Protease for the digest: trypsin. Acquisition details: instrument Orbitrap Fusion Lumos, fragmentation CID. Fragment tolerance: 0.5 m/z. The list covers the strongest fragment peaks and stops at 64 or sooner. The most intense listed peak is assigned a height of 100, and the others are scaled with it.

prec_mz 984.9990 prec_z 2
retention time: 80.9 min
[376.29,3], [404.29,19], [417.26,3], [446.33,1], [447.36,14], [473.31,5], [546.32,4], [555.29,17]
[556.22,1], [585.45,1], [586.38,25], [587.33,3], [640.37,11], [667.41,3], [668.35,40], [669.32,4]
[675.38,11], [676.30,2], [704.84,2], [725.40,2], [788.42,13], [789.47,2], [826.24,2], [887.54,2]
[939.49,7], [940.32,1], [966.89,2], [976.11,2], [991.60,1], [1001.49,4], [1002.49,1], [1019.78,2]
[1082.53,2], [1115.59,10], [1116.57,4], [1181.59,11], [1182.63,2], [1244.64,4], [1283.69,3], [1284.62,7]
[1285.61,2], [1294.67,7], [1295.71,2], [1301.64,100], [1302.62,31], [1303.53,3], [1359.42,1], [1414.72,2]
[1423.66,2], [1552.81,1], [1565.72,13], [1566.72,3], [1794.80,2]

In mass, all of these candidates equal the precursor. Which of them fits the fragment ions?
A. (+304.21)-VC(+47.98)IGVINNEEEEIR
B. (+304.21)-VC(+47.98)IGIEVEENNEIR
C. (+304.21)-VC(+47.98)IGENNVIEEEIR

Select C ((+304.21)-VC(+47.98)IGENNVIEEEIR). b and y ions matched: 15 for A, 12 for B and 21 for C.

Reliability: 90%
Matched peaks: y11+ 1301.64, b3+ 668.35, y11+ 13C 1302.62, b1+ 404.29, b2+ 555.29, y13+ 1565.72, y6+ 788.42, a3+ 640.37, y5+ 675.38, b8+ 1181.59, y9+ 1115.59, b9+ 1294.67, y11-NH3+ 1284.62, y10+ 1244.64, y8+ 1001.49, y4+ 546.32, y9+ 13C 1116.57, b3+ 13C 669.32, y13+ 13C 1566.72, a1+ 376.29, y11-H2O+ 1283.69, y3+ 417.26, b4+ 725.40, b8+ 13C 1182.63, y7+ 887.54, y12+ 1414.72, p-H2O++ 976.11, b13+ 1794.80, y6+ 13C 789.47, b10+ 1423.66, b7+ 1082.53, y11-NH3+ 13C 1285.61, y5+ 13C 676.30, b9+ 13C 1295.71, b11+ 1552.81, b2+ 13C 556.22, y8+ 13C 1002.49